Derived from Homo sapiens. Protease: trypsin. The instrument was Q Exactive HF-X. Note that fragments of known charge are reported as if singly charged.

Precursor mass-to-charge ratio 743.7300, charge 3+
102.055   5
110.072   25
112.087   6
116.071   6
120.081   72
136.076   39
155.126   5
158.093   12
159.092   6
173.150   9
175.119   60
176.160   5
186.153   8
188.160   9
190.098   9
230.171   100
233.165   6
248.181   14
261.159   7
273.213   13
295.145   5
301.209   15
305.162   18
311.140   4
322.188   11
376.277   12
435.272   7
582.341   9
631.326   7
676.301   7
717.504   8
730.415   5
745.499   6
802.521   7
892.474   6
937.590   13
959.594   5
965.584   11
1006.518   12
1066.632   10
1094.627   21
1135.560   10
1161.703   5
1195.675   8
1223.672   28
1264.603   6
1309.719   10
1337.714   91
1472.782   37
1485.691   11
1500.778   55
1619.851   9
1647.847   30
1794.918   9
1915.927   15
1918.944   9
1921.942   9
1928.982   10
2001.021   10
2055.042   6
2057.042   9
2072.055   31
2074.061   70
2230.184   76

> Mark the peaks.
175.119 -> y1+; 322.188 -> y2+; 435.272 -> y3+; 582.341 -> y4+; 892.474 -> y6+; 1006.518 -> y7+; 1135.560 -> y8+; 1264.603 -> y9+; 1928.982 -> y13+; 301.209 -> b1+; 745.499 -> b3+; 802.521 -> b4+; 965.584 -> b5+; 1094.627 -> b6+; 1223.672 -> b7+; 1337.714 -> b8+; 1500.778 -> b9+; 1647.847 -> b10+; 1794.918 -> b11+; 158.093 -> y1-NH3+; 305.162 -> y2-NH3+; 273.213 -> a1+; 717.504 -> a3+; 937.590 -> a5+; 1066.632 -> a6+; 1195.675 -> a7+; 1309.719 -> a8+; 1472.782 -> a9+; 1619.851 -> a10+; 233.165 -> int(FI-CO); 261.159 -> int(FI); 295.145 -> int(FF); 311.140 -> int(YF); 102.055 -> imm. E; 112.087 -> imm. R-NH3; 120.081 -> imm. F; 136.076 -> imm. Y; 230.171 -> tag ion

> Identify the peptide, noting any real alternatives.
[+229.1629]-ASK[+229.1629]GYEENYFFIFR
Confidence in the match: 99%
Alternative assignments: none

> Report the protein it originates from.
RNA polymerase II-associated factor 1 homolog (PAF1, Q8N7H5), residues 303 to 316.